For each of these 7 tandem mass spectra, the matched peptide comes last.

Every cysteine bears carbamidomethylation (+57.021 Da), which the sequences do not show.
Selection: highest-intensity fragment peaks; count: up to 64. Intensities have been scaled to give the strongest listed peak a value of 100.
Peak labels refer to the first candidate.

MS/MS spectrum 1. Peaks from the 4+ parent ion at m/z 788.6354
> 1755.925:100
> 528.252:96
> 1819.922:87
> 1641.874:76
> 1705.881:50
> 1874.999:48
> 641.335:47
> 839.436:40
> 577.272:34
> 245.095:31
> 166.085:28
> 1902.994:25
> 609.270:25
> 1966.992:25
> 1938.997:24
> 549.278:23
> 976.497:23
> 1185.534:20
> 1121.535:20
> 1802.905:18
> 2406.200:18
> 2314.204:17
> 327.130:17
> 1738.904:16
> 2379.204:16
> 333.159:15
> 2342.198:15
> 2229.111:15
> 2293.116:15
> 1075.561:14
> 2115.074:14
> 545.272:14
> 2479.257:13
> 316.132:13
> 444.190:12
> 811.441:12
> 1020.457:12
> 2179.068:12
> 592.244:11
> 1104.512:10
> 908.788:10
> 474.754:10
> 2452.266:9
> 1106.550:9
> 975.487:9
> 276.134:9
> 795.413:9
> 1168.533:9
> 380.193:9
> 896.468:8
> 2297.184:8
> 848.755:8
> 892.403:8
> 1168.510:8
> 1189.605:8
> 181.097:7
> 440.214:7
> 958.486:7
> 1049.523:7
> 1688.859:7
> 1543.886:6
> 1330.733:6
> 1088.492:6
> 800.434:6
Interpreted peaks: 166.085 (y(1)); 609.270 (y(5)); 1088.492 (y(9)); 1185.534 (y(10)); 528.252 (b(5)); 641.335 (b(6)); 839.436 (b(8)); 976.497 (b(9)); 1075.561 (b(10)); 1330.733 (b(12)); 1705.881 (b(15)); 1819.922 (b(16)); 1966.992 (b(17)); 2179.068 (b(19)); 2293.116 (b(20)); 2406.200 (b(21)); 276.134 (y(2)-H2O); 545.272 (y(5)-CH4SO); 592.244 (y(5)-NH3); 795.413 (y(7)-CH4SO); 1121.535 (y(10)-CH4SO); 1168.510 (y(10)-NH3); 958.486 (b(9)-H2O); 1641.874 (b(15)-CH4SO); 1688.859 (b(15)-NH3); 1755.925 (b(16)-CH4SO); 1802.905 (b(16)-NH3); 1902.994 (b(17)-CH4SO); 975.487 (b(17)-NH3++); 2115.074 (b(19)-CH4SO); 2229.111 (b(20)-CH4SO); 2342.198 (b(21)-CH4SO); 2479.257 (b(22)-CH4SO); 811.441 (a(8)); 1938.997 (a(17)); 245.095 (int. PM[+15.9949]); 316.132 (int. PM[+15.9949]A); 327.130 (int. PDN); 440.214 (int. PDNL); 444.190 (int. PM[+15.9949]AQ); 577.272 (int. PDNLH)
Suggested sequence: NARADLPTHVVRM[+15.9949]LDNFPDNLHPM[+15.9949]AQF (99%)
Protein match: Probable citrate synthase, mitochondrial (cts-1, P34575)

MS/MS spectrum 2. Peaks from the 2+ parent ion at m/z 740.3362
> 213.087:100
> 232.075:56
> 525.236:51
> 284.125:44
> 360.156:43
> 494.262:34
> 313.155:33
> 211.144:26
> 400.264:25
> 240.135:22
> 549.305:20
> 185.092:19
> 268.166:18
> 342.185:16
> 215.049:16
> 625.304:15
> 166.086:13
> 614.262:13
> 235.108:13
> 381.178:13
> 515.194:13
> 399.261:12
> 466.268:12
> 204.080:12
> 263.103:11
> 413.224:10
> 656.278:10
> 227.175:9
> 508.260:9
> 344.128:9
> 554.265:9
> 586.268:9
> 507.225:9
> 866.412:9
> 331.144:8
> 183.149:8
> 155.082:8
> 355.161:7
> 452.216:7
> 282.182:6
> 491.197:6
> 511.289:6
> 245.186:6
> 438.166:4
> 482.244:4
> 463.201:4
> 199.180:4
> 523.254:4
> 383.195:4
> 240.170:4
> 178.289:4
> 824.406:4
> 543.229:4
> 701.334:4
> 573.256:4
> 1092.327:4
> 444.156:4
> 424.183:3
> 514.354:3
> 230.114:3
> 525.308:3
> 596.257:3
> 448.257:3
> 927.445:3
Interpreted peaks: 166.086 (y(1)); 313.155 (y(2)); 525.236 (y(4)); 656.278 (y(5)); 866.412 (y(7)); 232.075 (b(2)); 331.144 (b(3)); 543.229 (b(5)); 614.262 (b(6)); 824.406 (b(8)); 507.225 (y(4)-H2O); 596.257 (b(6)-H2O); 204.080 (a(2)); 586.268 (a(6)); 282.182 (int. APL); 284.125 (int. PDA); 342.185 (int. PLM); 344.128 (int. MPD); 360.156 (int. PDF); 381.178 (int. PDAP); 383.195 (int. VPDA); 413.224 (int. APLM); 491.197 (int. MPDF); 494.262 (int. PDAPL); 554.265 (int. PLMPD); 625.304 (int. PDAPLM); 701.334 (int. PLMPDF)
Suggested sequence: ACVPDAPLMPDFF (99%)
Protein match: Hydroxysteroid dehydrogenase-like protein 2 (dhs-6, Q09979)

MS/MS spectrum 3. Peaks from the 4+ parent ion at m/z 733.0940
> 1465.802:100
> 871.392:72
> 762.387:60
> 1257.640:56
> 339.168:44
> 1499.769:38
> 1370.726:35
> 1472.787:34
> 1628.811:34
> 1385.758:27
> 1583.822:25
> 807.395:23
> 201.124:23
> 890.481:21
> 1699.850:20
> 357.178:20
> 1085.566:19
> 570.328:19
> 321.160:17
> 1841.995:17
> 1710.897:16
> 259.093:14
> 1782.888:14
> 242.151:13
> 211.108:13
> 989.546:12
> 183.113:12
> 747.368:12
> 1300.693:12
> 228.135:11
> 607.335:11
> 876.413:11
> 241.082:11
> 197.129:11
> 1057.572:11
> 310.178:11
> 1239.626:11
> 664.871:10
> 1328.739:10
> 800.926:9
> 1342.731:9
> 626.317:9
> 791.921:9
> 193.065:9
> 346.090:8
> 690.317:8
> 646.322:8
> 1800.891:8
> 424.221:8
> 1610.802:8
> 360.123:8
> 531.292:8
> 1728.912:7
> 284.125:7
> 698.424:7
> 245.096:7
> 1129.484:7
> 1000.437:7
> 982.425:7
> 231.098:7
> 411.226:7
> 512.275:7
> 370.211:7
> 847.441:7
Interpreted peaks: 310.178 (y(2)); 411.226 (y(3)); 512.275 (y(4)); 871.392 (y(7)); 1000.437 (y(8)); 1129.484 (y(9)); 1257.640 (b(11)); 1370.726 (b(12)); 1499.769 (b(13)); 1628.811 (b(14)); 1699.850 (b(15)); 1800.891 (b(16)); 807.395 (y(7)-CH4SO); 982.425 (y(8)-H2O); 1239.626 (b(11)-H2O); 1610.802 (b(14)-H2O); 1782.888 (b(16)-H2O); 1342.731 (a(12)); 346.090 (int. DDD); 360.123 (int. PM[+15.9949]D); 690.317 (int. PM[+15.9949]DTTK)
Suggested sequence: KGVKKEELDDDIEEATEEPM[+15.9949]DTTKY (90%)
Protein match: U4/U6 small nuclear ribonucleoprotein Prp31 (prp-31, Q9N592)

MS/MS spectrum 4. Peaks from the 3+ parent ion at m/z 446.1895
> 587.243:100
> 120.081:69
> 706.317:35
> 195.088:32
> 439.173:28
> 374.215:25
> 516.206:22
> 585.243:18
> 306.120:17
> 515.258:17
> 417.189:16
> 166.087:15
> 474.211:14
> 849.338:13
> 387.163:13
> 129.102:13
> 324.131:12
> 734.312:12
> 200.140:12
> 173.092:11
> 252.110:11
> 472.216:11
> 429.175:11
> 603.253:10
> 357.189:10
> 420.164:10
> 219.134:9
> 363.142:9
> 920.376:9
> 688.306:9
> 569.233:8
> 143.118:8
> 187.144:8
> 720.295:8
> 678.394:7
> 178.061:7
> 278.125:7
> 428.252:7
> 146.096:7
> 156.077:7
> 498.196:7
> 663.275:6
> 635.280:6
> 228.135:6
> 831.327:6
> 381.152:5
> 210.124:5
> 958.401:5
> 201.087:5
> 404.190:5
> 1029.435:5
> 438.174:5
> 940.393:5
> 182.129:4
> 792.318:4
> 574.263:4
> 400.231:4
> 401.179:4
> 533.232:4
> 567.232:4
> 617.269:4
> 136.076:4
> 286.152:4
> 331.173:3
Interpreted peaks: 166.087 (y(1)); 417.189 (y(4)); 474.211 (y(5)); 603.253 (y(6)); 201.087 (b(2)); 357.189 (b(3)); 472.216 (b(4)); 587.243 (b(5)); 734.312 (b(6)); 920.376 (b(8)); 585.243 (y(6)-H2O); 569.233 (b(5)-H2O); 173.092 (a(2)); 706.317 (a(6)); 252.110 (int. GHG); 306.120 (int. EGH-H2O); 324.131 (int. EGH); 381.152 (int. EGHG); 387.163 (int. RDD); 401.179 (int. ERD); 516.206 (int. ERDD); 120.081 (immonium F)
Suggested sequence: AERDDFEGHGGF (99%)
Protein match: DNaJ domain (Prokaryotic heat shock protein) (dnj-12, O45502)

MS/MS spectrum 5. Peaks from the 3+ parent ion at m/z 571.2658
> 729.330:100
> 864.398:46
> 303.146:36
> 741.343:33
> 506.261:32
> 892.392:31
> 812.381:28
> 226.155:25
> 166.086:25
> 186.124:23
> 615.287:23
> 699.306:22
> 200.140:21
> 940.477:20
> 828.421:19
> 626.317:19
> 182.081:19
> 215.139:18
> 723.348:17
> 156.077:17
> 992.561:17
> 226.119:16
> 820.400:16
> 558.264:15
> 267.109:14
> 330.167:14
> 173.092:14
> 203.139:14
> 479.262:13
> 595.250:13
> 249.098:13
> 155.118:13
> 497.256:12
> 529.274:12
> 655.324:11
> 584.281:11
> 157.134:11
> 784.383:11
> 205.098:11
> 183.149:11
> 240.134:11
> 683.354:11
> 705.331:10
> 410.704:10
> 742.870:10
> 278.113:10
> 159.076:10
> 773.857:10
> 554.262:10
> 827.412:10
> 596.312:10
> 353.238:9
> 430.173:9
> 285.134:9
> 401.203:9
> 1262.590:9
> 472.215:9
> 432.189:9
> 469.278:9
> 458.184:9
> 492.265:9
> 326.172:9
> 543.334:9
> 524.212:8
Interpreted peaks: 166.086 (y(1)); 303.146 (y(2)); 432.189 (y(3)); 595.250 (y(4)); 723.348 (y(5)); 820.400 (y(6)); 410.704 (y(6)++); 558.264 (b(5)); 615.287 (b(6)); 729.330 (b(7)); 892.392 (b(8)); 705.331 (b(12)++); 773.857 (b(13)++); 285.134 (y(2)-H2O); 1262.590 (b(11)-H2O); 864.398 (a(8)); 430.173 (int. YEH); 655.324 (int. PKYEH)
Suggested sequence: SQRDAGNYPKYEHF (99%)
Protein match: Pyridine nucleotide-disulfide oxidoreductase domain-containing protein 2 (CELE_F37C4.6, O61196)

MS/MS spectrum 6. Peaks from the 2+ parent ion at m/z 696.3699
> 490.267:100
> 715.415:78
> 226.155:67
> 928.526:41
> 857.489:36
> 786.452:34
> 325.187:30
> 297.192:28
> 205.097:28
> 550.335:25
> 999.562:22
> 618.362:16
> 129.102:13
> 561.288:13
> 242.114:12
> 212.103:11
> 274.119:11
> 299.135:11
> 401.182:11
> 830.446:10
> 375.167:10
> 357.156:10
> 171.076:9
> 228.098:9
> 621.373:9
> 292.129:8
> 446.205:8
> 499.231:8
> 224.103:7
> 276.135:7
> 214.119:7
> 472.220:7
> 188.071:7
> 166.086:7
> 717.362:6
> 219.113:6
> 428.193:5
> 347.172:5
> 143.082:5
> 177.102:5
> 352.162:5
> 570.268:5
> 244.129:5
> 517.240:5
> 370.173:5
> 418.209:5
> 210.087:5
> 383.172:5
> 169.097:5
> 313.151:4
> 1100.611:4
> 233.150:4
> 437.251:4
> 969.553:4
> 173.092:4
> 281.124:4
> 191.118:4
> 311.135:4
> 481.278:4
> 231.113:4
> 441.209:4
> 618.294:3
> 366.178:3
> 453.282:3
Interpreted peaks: 166.086 (y(1)); 490.267 (y(5)); 618.362 (y(6)); 715.415 (y(7)); 786.452 (y(8)); 857.489 (y(9)); 928.526 (y(10)); 999.562 (y(11)); 1100.611 (y(12)); 205.097 (b(2)); 292.129 (b(3)); 274.119 (b(3)-H2O); 375.167 (b(4)-H2O); 446.205 (b(5)-H2O); 517.240 (b(6)-H2O); 177.102 (a(2)); 143.082 (int. AA); 169.097 (int. AP); 173.092 (int. TA); 212.103 (int. PGG); 214.119 (int. AAA); 226.155 (int. PK); 244.129 (int. TAA); 297.192 (int. APK); 325.187 (int. PGGL); 437.251 (int. PKPGG); 550.335 (int. PKPGGL)
Suggested sequence: FGSTAAAAPKPGGLF (99%)
Protein match: Nucleoporin p58/p45 (npp-4, Q9XWK3)

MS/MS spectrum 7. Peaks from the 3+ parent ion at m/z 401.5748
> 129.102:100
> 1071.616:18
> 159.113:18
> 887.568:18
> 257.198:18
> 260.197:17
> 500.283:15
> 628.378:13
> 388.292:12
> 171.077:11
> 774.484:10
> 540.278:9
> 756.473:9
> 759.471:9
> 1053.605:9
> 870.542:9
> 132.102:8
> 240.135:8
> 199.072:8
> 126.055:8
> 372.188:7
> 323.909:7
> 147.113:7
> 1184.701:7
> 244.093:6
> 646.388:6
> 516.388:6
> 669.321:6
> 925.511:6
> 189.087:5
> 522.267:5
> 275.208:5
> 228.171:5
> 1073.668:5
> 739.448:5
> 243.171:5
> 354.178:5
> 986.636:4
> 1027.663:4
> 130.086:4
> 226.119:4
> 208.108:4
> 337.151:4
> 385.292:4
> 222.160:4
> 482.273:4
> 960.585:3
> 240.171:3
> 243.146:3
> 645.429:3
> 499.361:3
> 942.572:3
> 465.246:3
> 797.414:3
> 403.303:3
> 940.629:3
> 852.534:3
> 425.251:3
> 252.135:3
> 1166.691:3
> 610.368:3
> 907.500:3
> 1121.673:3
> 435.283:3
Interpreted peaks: 132.102 (y(1)); 260.197 (y(2)); 388.292 (y(3)); 516.388 (y(4)); 645.429 (y(5)); 759.471 (y(6)); 887.568 (y(7)); 986.636 (y(8)); 1073.668 (y(9)); 1071.616 (b(9)); 243.171 (y(2)-NH3); 499.361 (y(4)-NH3); 870.542 (y(7)-NH3); 435.283 (y(7)-H2O++); 199.072 (b(2)-H2O); 540.278 (b(5)-H2O); 669.321 (b(6)-H2O); 797.414 (b(7)-H2O); 925.511 (b(8)-H2O); 1053.605 (b(9)-H2O); 189.087 (a(2)); 354.178 (int. KNE-H2O); 372.188 (int. KNE); 385.292 (int. KKK); 500.283 (int. KNEK)
Suggested sequence: ESVKNEKKKL (99%)
Protein match: Glucosidase 2 subunit beta (CELE_ZK1307.8, G5EC87)

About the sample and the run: Sample organism: Caenorhabditis elegans. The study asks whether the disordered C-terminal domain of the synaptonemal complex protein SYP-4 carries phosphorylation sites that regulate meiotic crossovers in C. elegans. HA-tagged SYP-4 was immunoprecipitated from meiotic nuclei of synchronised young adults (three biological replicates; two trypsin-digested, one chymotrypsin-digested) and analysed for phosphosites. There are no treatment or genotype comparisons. Meiotic nuclei isolated from young adults; anti-HA immunoprecipitation of SYP-4::HA, SDS-PAGE, in-gel trypsin or chymotrypsin digestion; nanoLC C18 (HSS T3) coupled to Orbitrap Fusion Lumos, positive mode, data-dependent MS/MS; Mascot search with phospho (STY). Cleaved with chymotrypsin.